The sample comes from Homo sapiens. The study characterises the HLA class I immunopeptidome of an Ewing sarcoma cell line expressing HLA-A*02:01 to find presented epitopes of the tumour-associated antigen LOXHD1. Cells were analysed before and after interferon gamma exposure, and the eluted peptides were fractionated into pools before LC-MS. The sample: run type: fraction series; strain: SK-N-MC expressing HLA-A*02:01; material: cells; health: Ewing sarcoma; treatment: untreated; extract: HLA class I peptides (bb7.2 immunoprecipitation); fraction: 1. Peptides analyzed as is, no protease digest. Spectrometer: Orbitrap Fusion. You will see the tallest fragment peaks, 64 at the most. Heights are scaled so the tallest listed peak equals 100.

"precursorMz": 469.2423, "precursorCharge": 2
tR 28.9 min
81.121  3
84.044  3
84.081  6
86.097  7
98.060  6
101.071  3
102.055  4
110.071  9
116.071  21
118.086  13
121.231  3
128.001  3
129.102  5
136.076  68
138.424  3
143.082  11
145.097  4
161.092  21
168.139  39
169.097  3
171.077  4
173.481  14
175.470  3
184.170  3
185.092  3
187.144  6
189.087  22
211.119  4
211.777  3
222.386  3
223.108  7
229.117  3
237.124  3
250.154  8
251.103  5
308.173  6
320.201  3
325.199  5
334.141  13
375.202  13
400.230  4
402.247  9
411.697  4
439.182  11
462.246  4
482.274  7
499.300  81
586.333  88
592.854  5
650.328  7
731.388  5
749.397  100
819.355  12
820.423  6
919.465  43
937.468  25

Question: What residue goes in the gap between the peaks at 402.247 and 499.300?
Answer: Peak-to-peak difference 97.053; matches proline (P), residue mass 97.053.

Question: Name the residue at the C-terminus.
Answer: It is valine (V).

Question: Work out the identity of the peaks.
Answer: y1 = 118.09; imm Y = 136.08; a2 = 161.09; PA internal = 169.10; b2-18 = 171.08; SP internal = 185.09; b2 = 189.09; YS-28 internal = 223.11; y5^2 = 250.15; YS internal = 251.10; PAR internal = 325.20; b3-18 = 334.14; y7^2 = 375.20; y4 = 402.25; b4 = 439.18; y5-17 = 482.27; y5 = 499.30; y6 = 586.33; y7-18 = 731.39; y7 = 749.40

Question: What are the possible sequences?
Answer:
- STYSPARGV (99%)

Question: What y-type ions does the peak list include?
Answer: y1, y4, y5, y6 and y7.

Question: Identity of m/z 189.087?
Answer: The ion observed at m/z 189.087 is b2. It represents the first 2 residues (ST), charge 1+.

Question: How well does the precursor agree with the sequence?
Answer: theoretical_mz=469.2405; error=+3.8 ppm.